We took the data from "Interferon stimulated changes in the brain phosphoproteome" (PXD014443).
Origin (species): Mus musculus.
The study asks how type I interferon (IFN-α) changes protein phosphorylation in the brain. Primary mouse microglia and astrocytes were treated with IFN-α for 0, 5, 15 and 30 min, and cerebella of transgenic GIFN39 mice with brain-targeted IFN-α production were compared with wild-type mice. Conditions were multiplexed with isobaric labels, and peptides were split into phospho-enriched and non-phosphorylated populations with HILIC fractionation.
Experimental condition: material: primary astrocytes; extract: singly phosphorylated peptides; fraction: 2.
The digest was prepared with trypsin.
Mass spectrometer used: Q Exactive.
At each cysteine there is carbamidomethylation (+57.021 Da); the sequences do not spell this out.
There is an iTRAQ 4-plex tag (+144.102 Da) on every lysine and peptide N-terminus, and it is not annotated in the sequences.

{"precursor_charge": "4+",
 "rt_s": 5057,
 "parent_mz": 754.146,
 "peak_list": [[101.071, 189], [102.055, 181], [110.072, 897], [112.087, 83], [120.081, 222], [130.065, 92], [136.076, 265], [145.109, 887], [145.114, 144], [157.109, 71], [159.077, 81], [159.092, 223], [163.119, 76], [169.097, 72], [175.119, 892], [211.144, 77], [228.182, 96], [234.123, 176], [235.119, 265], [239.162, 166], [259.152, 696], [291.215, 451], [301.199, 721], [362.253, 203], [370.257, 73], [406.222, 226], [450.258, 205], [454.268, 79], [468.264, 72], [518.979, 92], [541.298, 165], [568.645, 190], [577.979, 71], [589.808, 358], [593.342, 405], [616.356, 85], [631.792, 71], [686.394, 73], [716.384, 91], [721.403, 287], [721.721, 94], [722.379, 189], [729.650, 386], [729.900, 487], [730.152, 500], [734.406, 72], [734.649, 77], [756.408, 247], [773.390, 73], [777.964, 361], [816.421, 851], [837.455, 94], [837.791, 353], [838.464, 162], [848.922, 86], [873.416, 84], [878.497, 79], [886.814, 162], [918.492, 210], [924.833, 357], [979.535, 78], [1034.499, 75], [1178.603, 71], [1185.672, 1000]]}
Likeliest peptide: NFPLYRQDS[Phospho]NPKPKPSNEITR [90%]
Elemental formula: C122[13C]9H210N36[15N]3O40P
Cleavages seen: 9 of 20
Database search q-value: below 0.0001
Source protein: Cordon-bleu protein-like 1 (Cobll1, Q3UMF0)
Position in protein: 786-806
Protein's organism: Mus musculus
Neutral mass: 3012.555 Da
Residues whose order the peaks leave open: P3-L4, Y5-R6, Q7-D8, S9-N10, P11-K12, P13-K14, P15-T20
Fragment annotation:
| m/z | ion |
|---|---|
| 175.12 | y1 |
| 816.42 | y7 |
| 1185.67 | y9 |
| 593.34 | y9²⁺ |
| 777.96 | y11²⁺ |
| 518.98 | y11³⁺ |
| 918.49 | y13²⁺ |
| 259.15 | b1 |
| 406.22 | b2 |
| 616.36 | b4 |
| 468.26 | b6²⁺ |
| 1178.60 | b8 |
| 589.81 | b8²⁺ |
| 157.11 | y1-H2O |
| 729.65 | parent-H3PO4⁴⁺ |
| 773.39 | internal PLYRQD |
| 101.07 | immonium Q |
| 102.06 | immonium E |
| 112.09 | immonium R-NH3 |
| 120.08 | immonium F |
| 136.08 | immonium Y |
| 145.11 | intact tag |
| 729.90 | parent-H3PO4⁴⁺ iso1 |
| 730.15 | parent-H3PO4⁴⁺ iso2 |